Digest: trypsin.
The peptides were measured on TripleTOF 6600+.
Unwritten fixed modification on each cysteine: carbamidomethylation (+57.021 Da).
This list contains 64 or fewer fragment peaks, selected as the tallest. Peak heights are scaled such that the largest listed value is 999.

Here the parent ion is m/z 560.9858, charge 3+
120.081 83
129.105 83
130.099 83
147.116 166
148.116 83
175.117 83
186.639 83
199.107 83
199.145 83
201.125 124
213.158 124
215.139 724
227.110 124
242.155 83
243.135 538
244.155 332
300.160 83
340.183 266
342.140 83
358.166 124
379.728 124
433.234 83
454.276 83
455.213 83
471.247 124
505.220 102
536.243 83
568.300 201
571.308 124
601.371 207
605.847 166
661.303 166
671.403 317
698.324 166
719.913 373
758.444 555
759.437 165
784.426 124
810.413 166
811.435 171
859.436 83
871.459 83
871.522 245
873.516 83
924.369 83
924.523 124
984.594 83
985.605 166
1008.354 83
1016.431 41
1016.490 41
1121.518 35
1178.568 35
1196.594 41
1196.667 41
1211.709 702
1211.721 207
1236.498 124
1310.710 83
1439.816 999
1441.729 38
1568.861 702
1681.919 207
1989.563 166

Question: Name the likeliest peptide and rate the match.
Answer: {"IELDPELLSALDKPK": 0.99}

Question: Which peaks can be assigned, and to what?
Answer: y1+ at 147.116, a2+ at 215.139, b2+ at 243.135, y7++ at 379.728, internal ELDP at 455.213, b4+ at 471.247, b5+ at 568.300, y11++ at 605.847, y6+ at 671.403, y13++ at 719.913, y7+ at 758.444, y14++ at 784.426, b7+ at 810.413, y8+ at 871.522, y9+ at 984.594

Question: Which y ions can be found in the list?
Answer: y1, y6, y7, y8, y9, y11, y13 and y14.